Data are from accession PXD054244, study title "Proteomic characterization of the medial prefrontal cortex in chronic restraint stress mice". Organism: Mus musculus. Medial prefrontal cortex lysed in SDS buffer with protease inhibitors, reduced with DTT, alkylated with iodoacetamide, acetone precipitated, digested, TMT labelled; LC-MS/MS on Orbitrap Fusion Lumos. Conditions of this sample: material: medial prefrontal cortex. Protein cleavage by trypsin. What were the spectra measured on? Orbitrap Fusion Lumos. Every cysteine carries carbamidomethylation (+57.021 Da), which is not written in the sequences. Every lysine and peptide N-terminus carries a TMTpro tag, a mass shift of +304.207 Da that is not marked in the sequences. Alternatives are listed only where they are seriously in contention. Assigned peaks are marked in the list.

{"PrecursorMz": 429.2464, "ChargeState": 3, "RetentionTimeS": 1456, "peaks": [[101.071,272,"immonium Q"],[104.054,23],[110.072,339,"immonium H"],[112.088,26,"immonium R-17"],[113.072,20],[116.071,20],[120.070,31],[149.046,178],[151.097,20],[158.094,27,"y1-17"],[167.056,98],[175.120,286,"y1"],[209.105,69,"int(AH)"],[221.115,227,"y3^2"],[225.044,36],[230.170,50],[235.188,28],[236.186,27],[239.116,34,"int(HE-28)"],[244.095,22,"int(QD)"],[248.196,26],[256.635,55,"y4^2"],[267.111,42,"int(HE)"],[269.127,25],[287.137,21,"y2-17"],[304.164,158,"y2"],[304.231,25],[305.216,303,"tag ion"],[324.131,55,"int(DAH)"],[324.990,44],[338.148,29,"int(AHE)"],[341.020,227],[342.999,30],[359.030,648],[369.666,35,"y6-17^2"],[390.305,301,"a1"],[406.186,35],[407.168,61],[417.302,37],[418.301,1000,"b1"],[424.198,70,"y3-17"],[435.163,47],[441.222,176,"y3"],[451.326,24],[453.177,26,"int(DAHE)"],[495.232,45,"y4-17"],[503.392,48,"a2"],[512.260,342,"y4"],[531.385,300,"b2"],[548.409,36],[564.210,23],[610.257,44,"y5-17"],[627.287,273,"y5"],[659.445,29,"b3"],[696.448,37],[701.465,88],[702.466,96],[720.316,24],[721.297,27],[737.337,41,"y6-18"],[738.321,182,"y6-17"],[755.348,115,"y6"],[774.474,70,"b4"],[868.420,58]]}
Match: LLQDAHER 0.99
Bonds covered: 7 of 7 | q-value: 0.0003